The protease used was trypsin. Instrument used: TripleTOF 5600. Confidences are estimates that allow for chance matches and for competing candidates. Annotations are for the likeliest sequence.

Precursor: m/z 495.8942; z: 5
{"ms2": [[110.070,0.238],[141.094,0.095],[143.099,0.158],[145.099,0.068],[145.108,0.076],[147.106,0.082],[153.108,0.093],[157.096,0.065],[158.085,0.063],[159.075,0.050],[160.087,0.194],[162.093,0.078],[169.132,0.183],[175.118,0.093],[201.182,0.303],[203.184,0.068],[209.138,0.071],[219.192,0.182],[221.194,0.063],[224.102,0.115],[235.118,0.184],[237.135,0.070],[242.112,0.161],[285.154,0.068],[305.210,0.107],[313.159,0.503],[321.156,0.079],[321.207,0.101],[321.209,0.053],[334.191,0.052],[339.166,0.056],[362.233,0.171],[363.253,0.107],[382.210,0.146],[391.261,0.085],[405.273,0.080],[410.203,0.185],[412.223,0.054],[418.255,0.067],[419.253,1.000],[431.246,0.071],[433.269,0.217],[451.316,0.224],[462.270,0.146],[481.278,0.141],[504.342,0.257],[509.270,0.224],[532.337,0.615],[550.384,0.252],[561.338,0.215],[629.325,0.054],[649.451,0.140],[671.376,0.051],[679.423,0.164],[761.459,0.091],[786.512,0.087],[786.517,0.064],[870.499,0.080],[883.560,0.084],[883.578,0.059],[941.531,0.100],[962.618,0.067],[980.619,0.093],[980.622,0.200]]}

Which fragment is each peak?
451.316 y1
550.384 y2
649.451 y3
786.512 y4
883.560 y5
980.619 y6
419.253 b1
532.337 b2
870.499 b6
941.531 b7
561.338 y8-NH3(2+)
391.261 a1
504.342 a2
224.102 internal PSG-H2O
242.112 internal PSG
339.166 internal PPSG
410.203 internal PPSGA
509.270 internal PPSGAV
110.070 imm. H
305.210 tag ion

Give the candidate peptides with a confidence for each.
[iTRAQ8plex]-NLPPSGAVPVTGTPPHVVK[iTRAQ8plex]
Conf.: 0.99

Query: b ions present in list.
b1, b2, b6 and b7.

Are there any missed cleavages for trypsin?
Zero.

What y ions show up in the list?
y1, y2, y3, y4, y5 and y6.